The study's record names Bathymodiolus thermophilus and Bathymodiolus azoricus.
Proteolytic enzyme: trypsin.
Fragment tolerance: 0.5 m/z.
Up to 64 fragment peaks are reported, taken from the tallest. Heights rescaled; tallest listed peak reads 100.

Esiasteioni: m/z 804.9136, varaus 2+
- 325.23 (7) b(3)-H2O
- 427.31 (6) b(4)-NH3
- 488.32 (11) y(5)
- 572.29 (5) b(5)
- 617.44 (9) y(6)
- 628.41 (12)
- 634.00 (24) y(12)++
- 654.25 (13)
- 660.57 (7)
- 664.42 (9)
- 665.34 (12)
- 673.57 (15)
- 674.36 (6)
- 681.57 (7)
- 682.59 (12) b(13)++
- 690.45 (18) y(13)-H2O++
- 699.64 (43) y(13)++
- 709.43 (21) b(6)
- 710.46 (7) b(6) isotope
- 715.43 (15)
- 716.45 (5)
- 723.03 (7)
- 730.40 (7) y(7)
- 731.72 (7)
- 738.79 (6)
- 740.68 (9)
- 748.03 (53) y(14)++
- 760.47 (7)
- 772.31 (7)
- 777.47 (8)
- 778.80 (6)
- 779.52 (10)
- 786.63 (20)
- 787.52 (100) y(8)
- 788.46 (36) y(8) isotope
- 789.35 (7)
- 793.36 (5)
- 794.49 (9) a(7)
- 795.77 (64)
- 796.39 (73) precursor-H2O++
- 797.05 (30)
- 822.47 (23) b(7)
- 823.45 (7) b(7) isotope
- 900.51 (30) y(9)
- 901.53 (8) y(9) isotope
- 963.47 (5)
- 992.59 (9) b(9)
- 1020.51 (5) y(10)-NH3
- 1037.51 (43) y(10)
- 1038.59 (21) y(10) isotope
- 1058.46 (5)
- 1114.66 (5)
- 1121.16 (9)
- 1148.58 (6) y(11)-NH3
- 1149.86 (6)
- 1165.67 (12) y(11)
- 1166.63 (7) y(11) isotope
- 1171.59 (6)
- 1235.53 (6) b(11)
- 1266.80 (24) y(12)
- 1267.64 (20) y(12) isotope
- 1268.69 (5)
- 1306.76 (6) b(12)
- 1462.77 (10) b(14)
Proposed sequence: NPMTQHLGLENAGVK, probability 0.99
Explained intensity: 67% | Bond coverage: 14 of 14